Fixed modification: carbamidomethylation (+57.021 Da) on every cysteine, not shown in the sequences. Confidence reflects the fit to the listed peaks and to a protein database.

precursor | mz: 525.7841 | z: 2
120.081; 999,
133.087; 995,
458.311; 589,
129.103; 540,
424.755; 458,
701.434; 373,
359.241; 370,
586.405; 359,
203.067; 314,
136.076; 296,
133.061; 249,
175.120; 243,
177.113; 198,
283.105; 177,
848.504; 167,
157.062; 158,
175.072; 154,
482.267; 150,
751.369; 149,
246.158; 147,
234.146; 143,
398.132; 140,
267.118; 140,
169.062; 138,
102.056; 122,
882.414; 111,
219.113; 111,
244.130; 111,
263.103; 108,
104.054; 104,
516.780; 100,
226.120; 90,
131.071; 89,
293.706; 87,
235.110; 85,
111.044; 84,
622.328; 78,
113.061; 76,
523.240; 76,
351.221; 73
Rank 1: SDFDKVIAR
Confidence: 0.99
Other contenders: none found
Modified residues: none
Monoisotopic mass: 1049.5506 Da
Intensity explained: 53%
Cleavages seen: 8 of 8
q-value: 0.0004
From protein: Vesicle-fusing ATPase (AXG93_1847s1450, A0A176VH70)
Location: 797-805
Order taken from the database: none
Peak assignments:
120.081; 999 immonium F,
133.087; 995 none,
458.311; 589 y4,
129.103; 540 none,
424.755; 458 y7^2,
701.434; 373 y6,
359.241; 370 y3,
586.405; 359 y5,
203.067; 314 b2,
136.076; 296 none,
133.061; 249 none,
175.120; 243 y1,
177.113; 198 none,
283.105; 177 none,
848.504; 167 y7,
157.062; 158 none,
175.072; 154 a2,
482.267; 150 y8^2,
751.369; 149 none,
246.158; 147 y2,
234.146; 143 none,
398.132; 140 none,
267.118; 140 none,
169.062; 138 none,
102.056; 122 none,
882.414; 111 none,
219.113; 111 none,
244.130; 111 internal-DK,
263.103; 108 internal-DF,
104.054; 104 none,
516.780; 100 precursor-18^2,
226.120; 90 none,
131.071; 89 none,
293.706; 87 y5^2,
235.110; 85 internal-DF-28,
111.044; 84 none,
622.328; 78 none,
113.061; 76 none,
523.240; 76 none,
351.221; 73 y6^2

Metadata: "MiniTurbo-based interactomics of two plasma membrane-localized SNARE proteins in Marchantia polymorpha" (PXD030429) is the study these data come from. Sample species: Marchantia polymorpha. The study sets up miniTurbo-based proximity biotin labelling in the liverwort Marchantia polymorpha, using the plasma membrane SNARE proteins MpSYP12A and MpSYP13B as baits. Streptavidin pulldowns are compared with a Myc co-immunoprecipitation approach to identify candidate interactors of each SNARE. Digestion enzyme: trypsin. Run on Q Exactive, fragmented with HCD.